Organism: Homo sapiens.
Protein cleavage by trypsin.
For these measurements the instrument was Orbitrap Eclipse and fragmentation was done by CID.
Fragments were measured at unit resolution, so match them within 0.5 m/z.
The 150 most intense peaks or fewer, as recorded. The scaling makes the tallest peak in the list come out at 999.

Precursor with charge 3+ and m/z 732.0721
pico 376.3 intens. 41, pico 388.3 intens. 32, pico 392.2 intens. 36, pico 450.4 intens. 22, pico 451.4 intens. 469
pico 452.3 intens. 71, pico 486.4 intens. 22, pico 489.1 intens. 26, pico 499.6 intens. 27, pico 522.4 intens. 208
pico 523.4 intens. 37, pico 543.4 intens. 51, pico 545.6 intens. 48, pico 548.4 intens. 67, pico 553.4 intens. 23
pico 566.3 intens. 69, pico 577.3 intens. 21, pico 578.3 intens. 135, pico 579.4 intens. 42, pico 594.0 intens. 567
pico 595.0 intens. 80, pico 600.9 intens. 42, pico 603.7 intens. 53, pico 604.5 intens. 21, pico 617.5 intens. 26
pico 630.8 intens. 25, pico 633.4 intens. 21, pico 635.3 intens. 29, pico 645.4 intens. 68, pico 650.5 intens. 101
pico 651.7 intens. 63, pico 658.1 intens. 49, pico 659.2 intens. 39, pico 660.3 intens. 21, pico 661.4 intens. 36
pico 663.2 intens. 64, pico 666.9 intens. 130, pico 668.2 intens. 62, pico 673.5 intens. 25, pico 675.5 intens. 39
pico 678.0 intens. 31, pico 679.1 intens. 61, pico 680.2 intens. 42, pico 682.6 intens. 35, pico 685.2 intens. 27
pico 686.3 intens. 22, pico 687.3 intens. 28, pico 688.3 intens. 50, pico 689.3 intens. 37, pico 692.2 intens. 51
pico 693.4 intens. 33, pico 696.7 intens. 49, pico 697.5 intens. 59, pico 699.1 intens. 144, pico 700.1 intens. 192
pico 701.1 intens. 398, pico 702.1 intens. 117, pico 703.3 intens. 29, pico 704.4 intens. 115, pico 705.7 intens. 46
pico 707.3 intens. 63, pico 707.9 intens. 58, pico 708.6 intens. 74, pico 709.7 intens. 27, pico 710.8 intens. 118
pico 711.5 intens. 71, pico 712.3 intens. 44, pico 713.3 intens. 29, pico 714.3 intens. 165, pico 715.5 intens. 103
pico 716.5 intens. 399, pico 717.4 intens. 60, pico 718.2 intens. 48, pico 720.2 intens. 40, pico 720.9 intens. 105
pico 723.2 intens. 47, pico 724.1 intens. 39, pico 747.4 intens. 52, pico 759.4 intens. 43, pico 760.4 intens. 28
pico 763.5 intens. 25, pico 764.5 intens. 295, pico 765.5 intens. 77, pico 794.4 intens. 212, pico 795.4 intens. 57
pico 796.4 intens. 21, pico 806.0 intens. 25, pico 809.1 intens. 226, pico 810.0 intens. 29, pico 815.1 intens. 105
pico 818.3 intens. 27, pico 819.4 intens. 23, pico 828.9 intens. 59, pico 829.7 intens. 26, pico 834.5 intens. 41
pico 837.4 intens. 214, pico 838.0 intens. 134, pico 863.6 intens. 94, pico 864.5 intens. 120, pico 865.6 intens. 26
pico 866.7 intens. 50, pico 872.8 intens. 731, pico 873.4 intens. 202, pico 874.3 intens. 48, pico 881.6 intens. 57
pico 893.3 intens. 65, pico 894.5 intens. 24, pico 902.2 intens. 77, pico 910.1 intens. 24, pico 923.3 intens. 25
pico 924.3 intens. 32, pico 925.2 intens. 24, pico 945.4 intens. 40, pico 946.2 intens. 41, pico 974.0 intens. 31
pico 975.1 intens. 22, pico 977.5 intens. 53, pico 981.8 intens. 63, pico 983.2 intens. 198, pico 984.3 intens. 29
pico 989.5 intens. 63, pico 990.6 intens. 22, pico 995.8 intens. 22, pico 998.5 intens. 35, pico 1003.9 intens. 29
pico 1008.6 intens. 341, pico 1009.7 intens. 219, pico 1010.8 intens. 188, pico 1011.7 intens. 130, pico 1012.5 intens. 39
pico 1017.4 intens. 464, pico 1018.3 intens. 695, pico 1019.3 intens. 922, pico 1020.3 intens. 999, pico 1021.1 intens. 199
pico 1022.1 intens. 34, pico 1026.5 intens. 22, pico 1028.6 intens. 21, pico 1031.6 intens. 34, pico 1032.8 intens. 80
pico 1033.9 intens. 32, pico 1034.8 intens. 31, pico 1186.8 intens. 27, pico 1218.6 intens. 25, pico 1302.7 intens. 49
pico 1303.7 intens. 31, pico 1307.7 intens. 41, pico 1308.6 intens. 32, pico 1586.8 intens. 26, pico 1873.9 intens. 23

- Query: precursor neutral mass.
  Subtract 1.00728 from the m/z and multiply the result by 3: 2193.194 Da.

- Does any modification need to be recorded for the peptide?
  Yes, it has a TMTpro tag on the N-terminus, a TMTpro tag on K10 and a TMTpro tag on K12.

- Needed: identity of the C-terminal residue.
  Lysine, written K.

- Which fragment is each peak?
  y1 +K(tmtpro) at 451.4, y2 +D at 566.3, y5 +TSK(tmtpro) at 1186.8, y5++ at 594.0, y7++ +VD at 701.1, y9++ +TD at 809.1, b1 +(tmtpro)-S at 392.2, b3 +AD at 578.3, b5 +TD at 794.4, b7 +VD at 1008.6, b10++ +TSK(tmtpro) at 815.1, b11++ +D at 872.8, b11-H2O++ at 863.6, y1 isotope at 452.3, b3 isotope at 579.4, b5 isotope at 795.4, b7 isotope at 1009.7

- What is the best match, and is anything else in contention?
  (tmtpro)-SADTDVDTSK(tmtpro)DK(tmtpro)
Posterior probability: 99%
Alternatives: none in contention